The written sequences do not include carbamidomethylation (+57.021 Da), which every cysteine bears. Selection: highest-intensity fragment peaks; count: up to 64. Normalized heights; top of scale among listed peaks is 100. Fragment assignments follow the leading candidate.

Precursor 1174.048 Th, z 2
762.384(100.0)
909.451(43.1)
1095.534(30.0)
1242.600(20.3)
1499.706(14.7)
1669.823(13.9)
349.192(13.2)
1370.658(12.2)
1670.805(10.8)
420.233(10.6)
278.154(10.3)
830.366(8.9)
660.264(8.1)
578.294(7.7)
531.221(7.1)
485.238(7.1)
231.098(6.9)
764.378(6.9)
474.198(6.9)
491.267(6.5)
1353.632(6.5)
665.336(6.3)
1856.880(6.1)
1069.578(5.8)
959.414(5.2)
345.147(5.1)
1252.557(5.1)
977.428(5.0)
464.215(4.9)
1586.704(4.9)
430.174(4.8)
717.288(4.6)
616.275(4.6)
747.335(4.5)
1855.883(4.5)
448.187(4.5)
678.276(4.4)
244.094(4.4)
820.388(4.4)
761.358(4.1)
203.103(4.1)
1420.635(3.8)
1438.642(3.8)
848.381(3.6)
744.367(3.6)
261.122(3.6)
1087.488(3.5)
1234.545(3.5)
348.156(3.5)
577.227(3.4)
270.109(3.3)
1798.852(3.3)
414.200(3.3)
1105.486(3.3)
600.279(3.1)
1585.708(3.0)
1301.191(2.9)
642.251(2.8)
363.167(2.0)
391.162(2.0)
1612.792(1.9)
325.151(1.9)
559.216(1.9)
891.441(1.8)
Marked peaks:
- y(2) +MK, 278.15
- y(3) +A, 349.19
- y(4) +A, 420.23
- y(5) +A, 491.27
- y(6) +S, 578.29
- y(7) +S, 665.34
- y(8) +P, 762.38
- y(9) +F, 909.45
- y(10) +W, 1095.53
- y(11) +F, 1242.60
- y(12) +Q, 1370.66
- y(13) +E, 1499.71
- y(14) +L, 1612.79
- y(15) +G, 1669.82
- y(16) +E, 1798.85
- y(17) +G, 1855.88
- b(2) +TE, 231.10
- b(7), 678.28
- b(9) +GL, 848.38
- b(10) +E, 977.43
- b(11) +Q, 1105.49
- b(12) +F, 1252.56
- b(13) +W, 1438.64
- b(14) +F, 1585.71
- y(8)-H2O, 744.37
- y(9)-H2O, 891.44
- y(12)-NH3, 1353.63
- b(3)-H2O, 270.11
- b(5)-H2O, 474.20
- b(6)-H2O, 531.22
- b(7)-H2O, 660.26
- b(8)-H2O, 717.29
- b(9)-H2O, 830.37
- b(10)-H2O, 959.41
- b(11)-H2O, 1087.49
- b(12)-H2O, 1234.55
- b(13)-H2O, 1420.64
- a(2), 203.10
- a(9), 820.39
- internal EGG, 244.09
- internal EGGF, 391.16
- internal PSSAA, 414.20
- internal PSSAAA, 485.24
- b(14) isotope, 1586.70
- y(17) isotope, 1856.88
ID: TEGGFGEGLEQFWFPSSAAAMK
Confidence: confident, 99%
Other possibilities: none found
Elemental formula: C107H151N25O33S
Share of listed intensity explained: 84%
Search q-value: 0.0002
Measured neutral mass: 2346.081 Da
Residues whose order the peaks leave open: T1-E2, G3-F5, M21-K22

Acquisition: The specimen is from Nematostella vectensis. The sample: material: whole polyps (3 females pooled); strain: North Carolina population; treatment: control (20 °C, normal conditions). Digestion: trypsin. MS instrument: Q Exactive | fragmentation: HCD.